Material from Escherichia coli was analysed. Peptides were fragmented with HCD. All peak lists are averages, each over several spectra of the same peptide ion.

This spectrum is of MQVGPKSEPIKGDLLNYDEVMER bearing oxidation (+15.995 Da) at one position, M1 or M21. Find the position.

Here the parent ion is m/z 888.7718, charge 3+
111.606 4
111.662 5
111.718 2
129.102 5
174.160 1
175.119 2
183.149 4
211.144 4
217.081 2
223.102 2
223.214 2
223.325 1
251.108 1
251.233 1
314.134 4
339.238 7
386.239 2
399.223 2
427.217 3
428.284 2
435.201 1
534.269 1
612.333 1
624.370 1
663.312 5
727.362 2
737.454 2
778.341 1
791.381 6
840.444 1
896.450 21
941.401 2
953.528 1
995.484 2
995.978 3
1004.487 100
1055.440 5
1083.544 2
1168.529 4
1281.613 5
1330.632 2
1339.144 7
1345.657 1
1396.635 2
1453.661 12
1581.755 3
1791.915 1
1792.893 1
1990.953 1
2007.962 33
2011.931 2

y15++ at 896.450, y17++ at 1004.487 and y17 at 2007.962: consistent with M1, not with M21. The answer is M1, corresponding to M(+15.99)QVGPKSEPIKGDLLNYDEVMER.

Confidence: firm, 99%
Peak assignments:
175.12,y1
183.15,internal PI-CO
211.14,internal PI
217.08,internal SE
314.13,internal SEP
339.24,internal PIK
399.22,internal GDLL
427.22,internal SEPI
435.20,y3
534.27,y4
624.37,internal PIKGDL
663.31,y5
778.34,y6
791.38,y13++
896.45,y15++
941.40,y7
995.48,y17-H2O++
995.98,y17-NH3++
1004.49,y17++
1055.44,y8
1083.54,b10
1168.53,y9
1281.61,y10
1396.64,y11
1453.66,y12
1581.76,y13
1990.95,y17-NH3
2007.96,y17